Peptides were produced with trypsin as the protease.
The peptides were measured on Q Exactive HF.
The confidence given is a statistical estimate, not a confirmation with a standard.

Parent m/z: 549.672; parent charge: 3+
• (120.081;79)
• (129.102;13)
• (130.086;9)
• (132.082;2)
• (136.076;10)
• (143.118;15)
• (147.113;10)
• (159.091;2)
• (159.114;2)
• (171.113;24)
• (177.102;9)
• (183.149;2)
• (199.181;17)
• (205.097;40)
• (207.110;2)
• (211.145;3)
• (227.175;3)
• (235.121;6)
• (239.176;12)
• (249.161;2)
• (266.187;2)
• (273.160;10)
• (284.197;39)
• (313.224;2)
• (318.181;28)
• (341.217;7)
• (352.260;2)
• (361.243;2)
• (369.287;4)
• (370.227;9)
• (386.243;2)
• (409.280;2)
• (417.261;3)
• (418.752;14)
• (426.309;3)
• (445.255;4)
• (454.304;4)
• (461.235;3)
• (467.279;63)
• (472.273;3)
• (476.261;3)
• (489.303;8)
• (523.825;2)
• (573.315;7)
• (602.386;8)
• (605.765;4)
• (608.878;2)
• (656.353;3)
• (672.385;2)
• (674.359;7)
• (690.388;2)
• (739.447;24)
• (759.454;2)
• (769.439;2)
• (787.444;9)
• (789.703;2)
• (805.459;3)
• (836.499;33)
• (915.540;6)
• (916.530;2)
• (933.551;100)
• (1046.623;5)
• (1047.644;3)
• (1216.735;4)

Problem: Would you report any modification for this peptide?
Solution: The answer is no.

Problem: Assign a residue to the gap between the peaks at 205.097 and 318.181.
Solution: Between the peaks lies a gap of 113.084, matching leucine or isoleucine (L/I), for which the residue mass is 113.084.

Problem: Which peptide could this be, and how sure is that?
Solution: {"FGLIGLLPPHIQTLK": "high, 99%"}

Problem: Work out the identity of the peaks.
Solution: 120.081 (Imm-F) | 129.102 (y1-H2O) | 130.086 (y1-NH3) | 143.118 (int(GL-CO)) | 147.113 (y1) | 171.113 (int(GL)) | 177.102 (a2) | 183.149 (int(LP-CO)) | 199.181 (int(LI-CO)) | 205.097 (b2) | 211.145 (int(LP)) | 227.175 (int(LI)) | 235.121 (int(PH)) | 284.197 (int(GLI)) | 318.181 (b3) | 341.217 (int(GLIG)) | 361.243 (y3) | 370.227 (y6^2+) | 418.752 (y7^2+) | 445.255 (int(LPPH)) | 467.279 (y8^2+) | 472.273 (y4-NH3) | 476.261 (int(PHIQ)) | 489.303 (y4) | 523.825 (y9^2+) | 573.315 (int(PPHIQ)) | 602.386 (y5) | 608.878 (y11^2+) | 674.359 (int(PPHIQT)) | 690.388 (int(PHIQTL)) | 739.447 (y6) | 836.499 (y7) | 915.540 (y8-H2O) | 916.530 (y8-NH3) | 933.551 (y8) | 1216.735 (y11)